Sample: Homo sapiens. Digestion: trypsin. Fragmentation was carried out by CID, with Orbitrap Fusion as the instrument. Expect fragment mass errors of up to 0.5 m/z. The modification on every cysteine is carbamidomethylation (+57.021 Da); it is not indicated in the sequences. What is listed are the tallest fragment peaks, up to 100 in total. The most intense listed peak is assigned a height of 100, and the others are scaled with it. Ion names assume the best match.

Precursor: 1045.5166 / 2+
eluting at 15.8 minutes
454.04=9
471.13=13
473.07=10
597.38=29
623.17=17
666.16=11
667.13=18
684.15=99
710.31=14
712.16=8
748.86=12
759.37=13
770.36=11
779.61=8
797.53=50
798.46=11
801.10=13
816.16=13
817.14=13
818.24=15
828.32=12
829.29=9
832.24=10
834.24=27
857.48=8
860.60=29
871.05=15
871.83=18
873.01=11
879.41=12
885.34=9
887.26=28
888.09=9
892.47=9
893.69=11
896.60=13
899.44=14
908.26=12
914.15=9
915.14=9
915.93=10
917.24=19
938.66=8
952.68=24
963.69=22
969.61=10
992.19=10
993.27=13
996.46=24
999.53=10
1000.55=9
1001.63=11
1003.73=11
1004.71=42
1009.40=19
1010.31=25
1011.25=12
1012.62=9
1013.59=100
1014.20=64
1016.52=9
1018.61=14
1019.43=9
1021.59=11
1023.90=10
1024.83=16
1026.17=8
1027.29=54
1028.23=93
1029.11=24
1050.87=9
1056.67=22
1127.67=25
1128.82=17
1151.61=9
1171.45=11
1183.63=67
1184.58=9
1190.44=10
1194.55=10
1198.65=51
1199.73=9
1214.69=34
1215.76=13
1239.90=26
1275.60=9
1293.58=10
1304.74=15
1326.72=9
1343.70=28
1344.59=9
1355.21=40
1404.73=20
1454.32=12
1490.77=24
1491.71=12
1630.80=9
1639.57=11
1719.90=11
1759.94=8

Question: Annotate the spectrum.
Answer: 597.38 y5, 797.53 y7 +SI, 896.60 y8 +V, 1056.67 y9 +C, 1127.67 y10 +A, 1214.69 y11 +S, 1343.70 y12 +E, 1490.77 y13 +M(+15.99), 1719.90 y15 +TQ, 860.60 y15++, 917.24 y16++ +L, 952.68 y17++ +A, 1194.55 b11, 1293.58 b12 +V, 1630.80 b15 +SIH, 1759.94 b16 +E, 1326.72 y12-NH3, 1016.52 b10-H2O, 1275.60 b12-H2O, 798.46 y7 iso1, 1128.82 y10 iso1, 1215.76 y11 iso1, 1344.59 y12 iso1, 1491.71 y13 iso1

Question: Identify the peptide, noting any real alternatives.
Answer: VSALTQM(+15.99)ESACVSIHEALK - 0.99

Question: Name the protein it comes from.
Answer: Transmembrane emp24 domain-containing protein 7 (TMED7, Q9Y3B3), residues 141 to 159; number of other genes with the same peptide: 1.